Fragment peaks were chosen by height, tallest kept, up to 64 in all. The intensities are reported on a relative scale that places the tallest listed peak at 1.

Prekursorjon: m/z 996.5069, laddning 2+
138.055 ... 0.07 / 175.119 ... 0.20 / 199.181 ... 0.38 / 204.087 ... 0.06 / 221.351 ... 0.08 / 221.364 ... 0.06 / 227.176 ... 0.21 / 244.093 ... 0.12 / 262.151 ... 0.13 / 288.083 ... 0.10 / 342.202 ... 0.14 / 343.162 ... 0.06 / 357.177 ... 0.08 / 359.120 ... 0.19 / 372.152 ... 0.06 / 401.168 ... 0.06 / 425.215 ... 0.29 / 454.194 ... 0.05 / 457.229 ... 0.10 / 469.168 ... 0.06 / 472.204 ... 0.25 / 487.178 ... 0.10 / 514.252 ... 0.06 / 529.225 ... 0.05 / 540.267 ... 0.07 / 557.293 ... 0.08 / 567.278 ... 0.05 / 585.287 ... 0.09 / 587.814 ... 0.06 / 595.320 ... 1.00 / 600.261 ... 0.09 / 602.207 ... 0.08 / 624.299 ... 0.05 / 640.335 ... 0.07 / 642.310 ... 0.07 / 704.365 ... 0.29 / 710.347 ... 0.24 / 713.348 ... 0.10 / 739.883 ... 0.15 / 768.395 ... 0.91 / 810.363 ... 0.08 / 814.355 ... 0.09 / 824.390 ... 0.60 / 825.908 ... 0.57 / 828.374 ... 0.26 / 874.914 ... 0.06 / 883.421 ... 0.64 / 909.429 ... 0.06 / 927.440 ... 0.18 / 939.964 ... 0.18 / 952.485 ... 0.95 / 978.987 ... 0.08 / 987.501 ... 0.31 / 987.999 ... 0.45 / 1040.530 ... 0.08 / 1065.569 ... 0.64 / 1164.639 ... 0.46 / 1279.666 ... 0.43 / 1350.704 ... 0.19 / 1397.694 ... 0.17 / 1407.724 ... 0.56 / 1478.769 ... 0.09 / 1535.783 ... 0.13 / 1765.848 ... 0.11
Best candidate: LLDDGAGADVIKNDGIYSR [99%]
Formula: C85H138N24O31; Monoisotopic mass: 1990.9960 Da; Precursor mass error: +1.6 ppm; Cleavages seen: 17 of 18; Residues whose order the peaks leave open: G15-I16
Peak annotations:
  175.119 y1
  199.181 a2
  227.176 b2
  244.093 int(DGA)
  262.151 y2
  288.083 int(DDG)
  342.202 b3
  343.162 int(GADV)
  359.120 int(DDGA)
  401.168 int(LDDG)
  425.215 y3
  457.229 b4
  514.252 b5
  557.293 a6
  567.278 b6-H2O
  585.287 b6
  595.320 y5
  624.299 b7-H2O
  640.335 y11^2+
  642.310 b7
  704.365 y13^2+
  710.347 y6
  713.348 b8
  739.883 y14^2+
  768.395 y15^2+
  810.363 b9-H2O
  824.390 y7
  825.908 y16^2+
  828.374 b9
  874.914 y17-NH3^2+
  883.421 y17^2+
  909.429 b10-H2O
  927.440 b10
  939.964 y18^2+
  952.485 y8
  987.501 precursor-H2O^2+
  987.999 precursor-NH3^2+
  1040.530 b11
  1065.569 y9
  1164.639 y10
  1279.666 y11
  1350.704 y12
  1397.694 b14
  1407.724 y13
  1478.769 y14
  1535.783 y15
  1765.848 y17

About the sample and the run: Species sampled: Homo sapiens. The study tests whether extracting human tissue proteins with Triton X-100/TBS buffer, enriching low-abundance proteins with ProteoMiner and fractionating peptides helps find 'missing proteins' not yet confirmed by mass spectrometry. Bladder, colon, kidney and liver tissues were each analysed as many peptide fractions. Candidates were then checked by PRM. Proteolysis was carried out with trypsin. Fragmentation mode: HCD.